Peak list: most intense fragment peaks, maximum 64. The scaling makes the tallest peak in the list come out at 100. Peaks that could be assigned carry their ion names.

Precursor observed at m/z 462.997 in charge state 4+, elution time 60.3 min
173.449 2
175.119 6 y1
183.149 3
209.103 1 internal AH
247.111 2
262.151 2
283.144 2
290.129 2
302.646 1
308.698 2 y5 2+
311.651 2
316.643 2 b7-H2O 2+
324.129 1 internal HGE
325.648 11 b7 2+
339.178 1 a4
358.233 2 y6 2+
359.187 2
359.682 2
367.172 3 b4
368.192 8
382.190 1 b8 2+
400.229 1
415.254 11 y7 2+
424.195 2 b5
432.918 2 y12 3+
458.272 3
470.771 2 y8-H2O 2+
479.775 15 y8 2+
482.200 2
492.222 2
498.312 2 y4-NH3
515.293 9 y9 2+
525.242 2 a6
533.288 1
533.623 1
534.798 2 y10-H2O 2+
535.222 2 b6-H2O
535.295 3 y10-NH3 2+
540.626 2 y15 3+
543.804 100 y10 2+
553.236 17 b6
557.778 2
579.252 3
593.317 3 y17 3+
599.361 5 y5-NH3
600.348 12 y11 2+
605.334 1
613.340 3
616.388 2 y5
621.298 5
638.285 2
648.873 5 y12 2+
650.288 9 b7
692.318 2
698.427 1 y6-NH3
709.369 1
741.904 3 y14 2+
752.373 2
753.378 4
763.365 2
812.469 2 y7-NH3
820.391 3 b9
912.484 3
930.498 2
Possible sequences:
  ASAHGEPLGAENVTALRR (high, 99%)
PTMs: none
Share of listed intensity explained: 78%
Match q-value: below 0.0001
From protein: Transketolase (tkt, C0CUV7)
Taxon: [Clostridium] asparagiforme
Order taken from the database: S2-A3, T14-R17

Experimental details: The sample: material: cell lysate; treatment: vehicle (DMSO); time: 4 h. Cleavage enzyme: trypsin. Note that the instrument was Orbitrap Fusion.